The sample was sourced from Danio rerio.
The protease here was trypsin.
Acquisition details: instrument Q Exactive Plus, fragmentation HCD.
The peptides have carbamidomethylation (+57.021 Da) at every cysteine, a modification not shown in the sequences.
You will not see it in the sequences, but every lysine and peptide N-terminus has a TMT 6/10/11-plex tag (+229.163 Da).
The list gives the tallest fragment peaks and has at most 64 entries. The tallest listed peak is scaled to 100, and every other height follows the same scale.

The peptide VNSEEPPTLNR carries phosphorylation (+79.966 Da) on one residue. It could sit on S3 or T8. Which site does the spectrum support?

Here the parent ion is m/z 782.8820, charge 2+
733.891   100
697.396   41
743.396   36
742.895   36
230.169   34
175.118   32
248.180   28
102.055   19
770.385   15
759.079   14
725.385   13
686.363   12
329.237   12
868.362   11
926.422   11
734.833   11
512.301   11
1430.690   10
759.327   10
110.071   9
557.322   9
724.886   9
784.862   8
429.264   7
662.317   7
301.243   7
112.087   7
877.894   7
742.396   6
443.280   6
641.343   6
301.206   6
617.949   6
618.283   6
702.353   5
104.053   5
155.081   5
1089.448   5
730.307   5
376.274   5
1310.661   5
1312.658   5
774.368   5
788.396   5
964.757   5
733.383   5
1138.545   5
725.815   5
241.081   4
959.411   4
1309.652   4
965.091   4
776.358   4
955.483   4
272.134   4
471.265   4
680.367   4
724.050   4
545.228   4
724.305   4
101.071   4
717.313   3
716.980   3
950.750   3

y6 at 697.396, b5 at 868.362 and y8 at 955.483 can be explained by S3 but not by T8. The site is S3, that is, VNS[+79.9663]EEPPTLNR.

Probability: 0.99
Ions assigned:
m/z 175.118: y1
m/z 697.396: y6
m/z 955.483: y8
m/z 329.237: b1
m/z 443.280: b2
m/z 868.362: b5
m/z 272.134: y2-NH3
m/z 680.367: y6-NH3
m/z 1138.545: y10-H3PO4
m/z 512.301: b3-H3PO4
m/z 641.343: b4-H3PO4
m/z 770.385: b5-H3PO4
m/z 301.243: a1
m/z 733.891: precursor-H3PO4++
m/z 774.368: precursor-NH3++
m/z 102.055: imm. E
m/z 112.087: imm. R-NH3
m/z 230.169: cleaved tag